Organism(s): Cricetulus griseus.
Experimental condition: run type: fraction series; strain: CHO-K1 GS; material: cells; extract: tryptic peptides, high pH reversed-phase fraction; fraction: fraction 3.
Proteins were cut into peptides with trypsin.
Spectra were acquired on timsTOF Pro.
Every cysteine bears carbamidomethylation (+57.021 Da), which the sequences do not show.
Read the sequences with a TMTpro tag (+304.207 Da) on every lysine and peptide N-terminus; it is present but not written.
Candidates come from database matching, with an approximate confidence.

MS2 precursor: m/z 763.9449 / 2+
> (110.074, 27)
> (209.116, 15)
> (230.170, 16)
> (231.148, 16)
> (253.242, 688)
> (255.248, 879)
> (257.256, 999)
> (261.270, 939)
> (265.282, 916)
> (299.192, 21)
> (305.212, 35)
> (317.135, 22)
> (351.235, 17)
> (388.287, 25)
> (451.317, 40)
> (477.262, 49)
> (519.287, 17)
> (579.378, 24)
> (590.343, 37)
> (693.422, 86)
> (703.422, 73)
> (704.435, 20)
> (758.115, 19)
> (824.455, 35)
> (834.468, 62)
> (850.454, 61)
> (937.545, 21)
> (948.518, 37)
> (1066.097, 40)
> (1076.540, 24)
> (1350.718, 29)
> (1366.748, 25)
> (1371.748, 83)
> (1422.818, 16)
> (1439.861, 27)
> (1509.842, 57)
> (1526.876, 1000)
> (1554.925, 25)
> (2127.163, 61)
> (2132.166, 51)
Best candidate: GDILMNQK
Probability correct: 90%
Modified residues: only the fixed ones | Calculated mass: 1525.8783 Da | Precursor error: -2.0 ppm | Bond coverage: 6 of 7 | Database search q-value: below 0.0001
Fragment assignments:
> (110.074, 27) unknown
> (209.116, 15) unknown
> (230.170, 16) unknown
> (231.148, 16) unknown
> (253.242, 688) unknown
> (255.248, 879) unknown
> (257.256, 999) unknown
> (261.270, 939) unknown
> (265.282, 916) unknown
> (299.192, 21) unknown
> (305.212, 35) tag ion
> (317.135, 22) unknown
> (351.235, 17) unknown
> (388.287, 25) unknown
> (451.317, 40) y1
> (477.262, 49) b2
> (519.287, 17) unknown
> (579.378, 24) y2
> (590.343, 37) b3
> (693.422, 86) y3
> (703.422, 73) b4
> (704.435, 20) unknown
> (758.115, 19) unknown
> (824.455, 35) y4
> (834.468, 62) b5
> (850.454, 61) unknown
> (937.545, 21) y5
> (948.518, 37) b6
> (1066.097, 40) unknown
> (1076.540, 24) unknown
> (1350.718, 29) unknown
> (1366.748, 25) unknown
> (1371.748, 83) unknown
> (1422.818, 16) unknown
> (1439.861, 27) unknown
> (1509.842, 57) unknown
> (1526.876, 1000) parent
> (1554.925, 25) unknown
> (2127.163, 61) unknown
> (2132.166, 51) unknown